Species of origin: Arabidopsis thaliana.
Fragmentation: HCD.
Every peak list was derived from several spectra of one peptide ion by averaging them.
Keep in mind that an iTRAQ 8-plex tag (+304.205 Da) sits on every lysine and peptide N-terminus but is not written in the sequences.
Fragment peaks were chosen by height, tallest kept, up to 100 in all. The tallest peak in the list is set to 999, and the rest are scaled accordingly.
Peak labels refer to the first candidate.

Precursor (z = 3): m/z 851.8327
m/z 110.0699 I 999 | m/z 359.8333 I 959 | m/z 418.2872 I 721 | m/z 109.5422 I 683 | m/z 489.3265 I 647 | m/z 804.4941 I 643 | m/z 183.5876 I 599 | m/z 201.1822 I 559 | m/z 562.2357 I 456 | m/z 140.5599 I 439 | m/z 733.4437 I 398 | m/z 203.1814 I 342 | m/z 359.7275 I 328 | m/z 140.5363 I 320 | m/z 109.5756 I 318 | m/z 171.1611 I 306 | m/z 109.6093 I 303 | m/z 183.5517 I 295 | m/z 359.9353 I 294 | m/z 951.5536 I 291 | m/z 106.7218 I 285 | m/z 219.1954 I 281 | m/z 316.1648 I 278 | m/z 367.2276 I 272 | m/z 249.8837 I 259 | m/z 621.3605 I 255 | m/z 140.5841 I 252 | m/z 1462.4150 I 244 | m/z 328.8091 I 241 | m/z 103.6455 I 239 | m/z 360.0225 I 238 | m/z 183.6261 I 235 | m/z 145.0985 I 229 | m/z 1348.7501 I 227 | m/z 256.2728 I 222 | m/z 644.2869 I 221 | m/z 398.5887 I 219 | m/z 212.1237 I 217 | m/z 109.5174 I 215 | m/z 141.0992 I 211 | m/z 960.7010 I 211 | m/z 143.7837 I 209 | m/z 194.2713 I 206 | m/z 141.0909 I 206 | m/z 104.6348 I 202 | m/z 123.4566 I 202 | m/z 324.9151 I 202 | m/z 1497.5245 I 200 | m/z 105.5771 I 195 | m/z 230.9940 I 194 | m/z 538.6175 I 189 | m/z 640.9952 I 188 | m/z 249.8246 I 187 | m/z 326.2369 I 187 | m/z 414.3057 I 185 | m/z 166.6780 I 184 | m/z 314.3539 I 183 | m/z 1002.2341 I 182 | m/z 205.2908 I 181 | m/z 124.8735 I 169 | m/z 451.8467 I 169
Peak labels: b1 (418.29), b2 (489.33), b4 (733.44), b5 (804.49), b6 (951.55), immonium H (110.07)
Candidate sequences:
  LAMLAFLGFVVQHNVTGK (0.90)
Calculated mass: 2552.4762 Da | Backbone bonds with an ion: 5 of 17 | Taxon: Arabidopsis thaliana | Order taken from the database: M3-L4, L7-K18